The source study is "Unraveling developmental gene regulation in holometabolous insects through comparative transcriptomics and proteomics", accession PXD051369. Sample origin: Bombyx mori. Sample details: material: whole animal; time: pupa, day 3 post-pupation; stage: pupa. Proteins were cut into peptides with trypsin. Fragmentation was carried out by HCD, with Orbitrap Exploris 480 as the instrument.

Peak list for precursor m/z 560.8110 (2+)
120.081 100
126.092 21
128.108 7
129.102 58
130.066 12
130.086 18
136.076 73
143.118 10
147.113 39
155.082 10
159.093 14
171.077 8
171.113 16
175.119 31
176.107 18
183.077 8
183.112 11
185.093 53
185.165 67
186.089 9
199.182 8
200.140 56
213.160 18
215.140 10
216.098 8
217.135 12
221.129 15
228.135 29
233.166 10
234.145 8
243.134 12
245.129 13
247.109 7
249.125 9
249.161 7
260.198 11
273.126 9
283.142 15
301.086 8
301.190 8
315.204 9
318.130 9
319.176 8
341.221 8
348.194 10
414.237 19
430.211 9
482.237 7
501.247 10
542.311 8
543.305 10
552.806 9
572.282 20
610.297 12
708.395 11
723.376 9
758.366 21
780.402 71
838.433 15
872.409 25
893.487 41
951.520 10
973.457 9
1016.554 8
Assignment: NLIGIQYGSR (prob. 99%)
Mods: none
Molecular formula: C49H81N15O15
Calculated monoisotopic mass: 1119.6037 Da
Error: +3.4 ppm
Bond coverage: 7 of 9
Protein: tRNA (adenine(58)-N(1))-methyltransferase catalytic subunit TRMT61A (A0A8R2AKQ5)
Order not fixed by the main ion series: N1-L2, G8-S9
Fragment matches: 136.076 [imm(Y)], 780.402 [y7], 200.140 [a2], 893.487 [y8], 175.119 [y1], 228.135 [b2], 610.297 [y5], 723.376 [y6], 341.221 [b3], 319.176 [y3], 482.237 [y4]